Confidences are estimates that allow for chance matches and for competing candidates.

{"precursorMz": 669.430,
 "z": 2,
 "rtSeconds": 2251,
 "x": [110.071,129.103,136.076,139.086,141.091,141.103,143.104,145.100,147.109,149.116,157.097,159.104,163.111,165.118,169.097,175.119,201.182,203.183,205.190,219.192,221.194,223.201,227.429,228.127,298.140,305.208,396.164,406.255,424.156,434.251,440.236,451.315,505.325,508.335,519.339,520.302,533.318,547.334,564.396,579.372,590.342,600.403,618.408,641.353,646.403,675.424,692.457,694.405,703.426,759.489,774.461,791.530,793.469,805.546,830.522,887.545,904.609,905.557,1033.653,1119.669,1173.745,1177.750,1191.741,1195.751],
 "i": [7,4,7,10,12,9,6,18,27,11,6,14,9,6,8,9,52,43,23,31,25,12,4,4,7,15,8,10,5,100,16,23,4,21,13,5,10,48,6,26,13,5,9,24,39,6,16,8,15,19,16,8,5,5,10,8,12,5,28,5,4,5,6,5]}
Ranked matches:
1. [iTRAQ8plex]-EIVIAGK[iTRAQ8plex] (prob. 65%)
2. [iTRAQ8plex]-ELVLAGK[iTRAQ8plex] (prob. 35%)
Observed mass: 1336.845 Da
Ions assigned, assuming the first: b1 at 434.251 | b2 at 547.334 | b3 at 646.403 | y3 at 579.372 | y1 at 451.315 | y2 at 508.335 | b4 at 759.489 | y4 at 692.457 | a2 at 519.339 | y6 at 904.609 | a1 at 406.255 | b5 at 830.522 | a3 at 618.408 | y5 at 791.530 | b6 at 887.545 | y4-NH3 at 675.424

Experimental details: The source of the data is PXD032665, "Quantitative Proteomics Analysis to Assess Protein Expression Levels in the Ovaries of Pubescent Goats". Sample organism: Capra hircus. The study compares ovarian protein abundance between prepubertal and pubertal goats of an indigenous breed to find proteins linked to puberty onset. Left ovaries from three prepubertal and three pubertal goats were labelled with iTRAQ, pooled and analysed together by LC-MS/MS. Recorded for this sample: strain: Anhui white goat; material: ovary; itraq mix: prepubertal and pubertal ovaries. The peptides come from proteins digested with trypsin. Data were collected on Q Exactive HF.